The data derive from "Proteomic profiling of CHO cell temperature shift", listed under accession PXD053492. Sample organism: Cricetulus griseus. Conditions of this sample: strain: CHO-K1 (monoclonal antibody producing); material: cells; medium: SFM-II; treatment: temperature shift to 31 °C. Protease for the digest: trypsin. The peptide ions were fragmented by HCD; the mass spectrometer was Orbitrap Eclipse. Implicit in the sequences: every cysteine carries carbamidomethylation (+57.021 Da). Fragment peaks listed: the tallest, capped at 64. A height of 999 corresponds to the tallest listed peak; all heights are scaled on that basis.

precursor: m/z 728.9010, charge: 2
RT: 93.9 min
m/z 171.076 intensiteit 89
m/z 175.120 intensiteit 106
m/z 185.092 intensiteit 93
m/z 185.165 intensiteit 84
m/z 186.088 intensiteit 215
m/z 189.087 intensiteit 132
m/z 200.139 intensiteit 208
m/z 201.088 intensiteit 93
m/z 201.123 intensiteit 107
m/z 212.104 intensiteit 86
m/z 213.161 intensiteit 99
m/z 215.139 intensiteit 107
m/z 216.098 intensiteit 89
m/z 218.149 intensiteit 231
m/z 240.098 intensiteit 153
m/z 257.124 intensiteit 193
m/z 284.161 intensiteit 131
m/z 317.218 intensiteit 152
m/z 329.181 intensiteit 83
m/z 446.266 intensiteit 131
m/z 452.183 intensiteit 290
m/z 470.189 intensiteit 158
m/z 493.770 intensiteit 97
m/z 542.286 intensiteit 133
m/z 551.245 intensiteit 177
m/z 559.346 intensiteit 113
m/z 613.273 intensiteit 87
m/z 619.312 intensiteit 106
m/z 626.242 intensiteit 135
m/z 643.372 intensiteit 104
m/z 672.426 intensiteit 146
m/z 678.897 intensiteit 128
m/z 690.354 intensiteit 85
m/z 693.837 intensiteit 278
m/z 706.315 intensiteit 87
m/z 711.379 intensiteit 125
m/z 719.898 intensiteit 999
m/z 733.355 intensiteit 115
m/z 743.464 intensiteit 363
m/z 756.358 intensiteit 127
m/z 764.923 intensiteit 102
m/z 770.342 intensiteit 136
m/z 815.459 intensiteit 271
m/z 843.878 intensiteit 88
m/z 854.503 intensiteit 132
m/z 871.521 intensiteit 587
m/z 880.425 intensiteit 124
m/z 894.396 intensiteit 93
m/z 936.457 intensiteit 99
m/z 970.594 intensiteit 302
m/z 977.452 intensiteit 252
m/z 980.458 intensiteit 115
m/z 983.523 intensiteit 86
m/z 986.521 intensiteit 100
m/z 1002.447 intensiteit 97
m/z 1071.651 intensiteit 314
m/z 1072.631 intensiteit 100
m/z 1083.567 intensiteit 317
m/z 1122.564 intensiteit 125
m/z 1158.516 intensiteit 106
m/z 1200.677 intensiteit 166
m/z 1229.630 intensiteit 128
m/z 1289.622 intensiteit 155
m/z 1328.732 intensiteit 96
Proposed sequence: QGAETVQALLEVAK [almost certain]
Modified residues: none
Chemical formula: C63H109N17O22
Monoisotopic mass: 1455.7933 Da
Precursor mass error: -4.0 ppm
Share of listed intensity explained: 48%
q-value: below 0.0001
Observed mass: 1455.787 Da
Stretches of unproven order: A13-K14
Annotated peaks: precursor-H2O++ at 719.898 | y8 at 871.521 | y7 at 743.464 | y10 at 1071.651 | y9 at 970.594 | y2 at 218.149 | b2 at 186.088 | y2-H2O at 200.139 | b3 at 257.124 | y11 at 1200.677 | b5-NH3 at 470.189 | b3-NH3 at 240.098 | y3 at 317.218 | y6 at 672.426 | y8-NH3 at 854.503 | y4 at 446.266 | b11-H2O at 1122.564 | y5 at 559.346 | y2-NH3 at 201.123 | y13 at 1328.732 | internal AE at 201.088 | internal TVQ at 329.181